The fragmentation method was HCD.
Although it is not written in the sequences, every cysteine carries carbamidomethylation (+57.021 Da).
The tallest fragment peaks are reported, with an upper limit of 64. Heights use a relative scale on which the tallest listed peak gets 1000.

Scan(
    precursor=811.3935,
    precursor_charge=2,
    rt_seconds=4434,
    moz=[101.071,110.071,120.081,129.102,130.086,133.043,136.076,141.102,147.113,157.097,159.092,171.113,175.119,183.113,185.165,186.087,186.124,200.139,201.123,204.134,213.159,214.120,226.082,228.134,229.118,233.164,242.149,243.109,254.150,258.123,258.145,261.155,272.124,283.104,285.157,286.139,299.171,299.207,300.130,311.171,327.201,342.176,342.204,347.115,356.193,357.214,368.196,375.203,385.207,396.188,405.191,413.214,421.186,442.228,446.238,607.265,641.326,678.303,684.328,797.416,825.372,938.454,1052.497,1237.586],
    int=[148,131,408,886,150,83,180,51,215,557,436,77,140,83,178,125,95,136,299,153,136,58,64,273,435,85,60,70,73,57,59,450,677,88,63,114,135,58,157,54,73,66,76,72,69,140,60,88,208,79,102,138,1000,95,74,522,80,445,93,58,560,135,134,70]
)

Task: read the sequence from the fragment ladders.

The 2+ precursor ion, m/z 811.3935, has neutral mass 1620.772 Da.

y series, read from the C-terminus, starting from water plus a proton (19.018):
y1 147.113: +128.095 = K
y2 204.134: +57.021 = G
y3 261.155: +57.021 = G
y4 421.186: +160.031 = C(+57.02)
y5 607.265: +186.079 = W
y6 678.303: +71.038 = A
y7 825.372: +147.069 = F
y8 938.454: +113.082 = L/I
y9 1052.497: +114.043 = N
y11 1237.586: +185.089 = a gap consistent with A + N, or G + Q
Intact peptide (MH+) less the final y ion: 384.19 = unidentified residues

Reading from the N-terminal end, the b series starts at a proton (1.007):
b? 157.097: +156.090 = a gap consistent with R, or G + V
b? 272.124: +115.027 = D
b? 385.207: +113.083 = L/I
b? 442.228: +57.021 = G
b? 684.328: +242.100 = a gap consistent with N + Q
b? 797.416: +113.088 = L/I

Given the precursor mass, the b ion at 442.228 and the y ion at 1052.497 break bonds that are 128.06 apart: Q

These steps get as far as [156.090 Da]DLGQNLFAWCGGK, leaving the gaps open. Any L could be I.

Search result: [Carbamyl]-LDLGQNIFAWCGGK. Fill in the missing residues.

156.090: [Carbamyl]-L, 156.090 by calculation
Its calculated mass is 1620.772 Da, and the precursor gives 1620.772.

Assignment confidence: 99%
Fragment ions: [(101.071, "immonium Q"), (120.081, "immonium F"), (129.102, "a1+"), (130.086, "y1-NH3+"), (133.043, "immonium C(cam)"), (147.113, "y1+"), (157.097, "b1+"), (159.092, "immonium W"), (171.113, "internal LG"), (186.087, "internal GQ"), (186.124, "y2-H2O+"), (200.139, "internal NI-CO"), (201.123, "internal DL-CO"), (204.134, "y2+"), (228.134, "internal NI"), (229.118, "internal DL"), (243.109, "internal QN"), (258.123, "internal AW"), (261.155, "y3+"), (272.124, "b2+"), (286.139, "internal DLG"), (299.171, "internal LGQ"), (300.130, "internal GQN"), (347.115, "internal WC"), (356.193, "internal QNI"), (357.214, "a3+"), (375.203, "internal NIF"), (385.207, "b3+"), (405.191, "internal FAW"), (413.214, "internal LGQN"), (421.186, "y4+"), (442.228, "b4+"), (446.238, "internal NIFA"), (607.265, "y5+"), (678.303, "y6+"), (684.328, "b6+"), (797.416, "b7+"), (825.372, "y7+"), (938.454, "y8+"), (1052.497, "y9+"), (1237.586, "y11+")]